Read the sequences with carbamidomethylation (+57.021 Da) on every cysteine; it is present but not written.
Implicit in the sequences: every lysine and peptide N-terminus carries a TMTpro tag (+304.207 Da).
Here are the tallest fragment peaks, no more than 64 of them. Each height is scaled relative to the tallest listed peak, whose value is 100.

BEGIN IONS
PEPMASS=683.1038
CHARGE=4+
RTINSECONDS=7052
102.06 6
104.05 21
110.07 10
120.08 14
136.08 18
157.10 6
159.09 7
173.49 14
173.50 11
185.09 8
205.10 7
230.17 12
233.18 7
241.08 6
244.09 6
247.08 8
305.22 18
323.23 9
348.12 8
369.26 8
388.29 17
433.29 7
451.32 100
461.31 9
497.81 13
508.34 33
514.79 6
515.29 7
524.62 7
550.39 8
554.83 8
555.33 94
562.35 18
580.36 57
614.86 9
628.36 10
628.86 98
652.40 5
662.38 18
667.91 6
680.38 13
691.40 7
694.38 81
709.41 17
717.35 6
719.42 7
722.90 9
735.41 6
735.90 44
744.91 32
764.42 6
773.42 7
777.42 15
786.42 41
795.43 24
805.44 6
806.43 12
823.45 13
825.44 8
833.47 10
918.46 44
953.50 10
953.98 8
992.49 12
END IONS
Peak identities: y1 = 451.32, y2 = 580.36, y3 = 709.41, y4 = 823.45, b1++ = 369.26, b2++ = 433.29, b3++ = 497.81, b4++ = 555.33, b5++ = 628.86, b6++ = 694.38, b7++ = 744.91, b8++ = 795.43, b10++ = 918.46, b11++ = 953.98, y2-H2O = 562.35, y3-H2O = 691.40, y4-H2O = 805.44, y4-NH3 = 806.43, y6-NH3 = 992.49, b7-H2O++ = 735.90, b8-H2O++ = 786.42, int(NE) = 244.09, int(MD) = 247.08, int(TMD) = 348.12, E immonium = 102.06, M immonium = 104.05, F immonium = 120.08, tag ion = 305.22
Peptide call: KQEDFMTTMDANEEK
Posterior probability: 99%
PTMs: only the fixed ones
Elemental formula: C98[13C]21H192N22[15N]6O39S2
Protein: Spectrin beta chain, non-erythrocytic 1 (Sptbn1, Q62261)
Neutral mass: 2728.386 Da

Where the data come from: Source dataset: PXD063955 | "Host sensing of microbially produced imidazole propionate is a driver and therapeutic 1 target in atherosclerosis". The sample was prepared from Mus musculus. Proteolytic enzyme: trypsin. The spectra come from Orbitrap Fusion, and fragmentation was by HCD.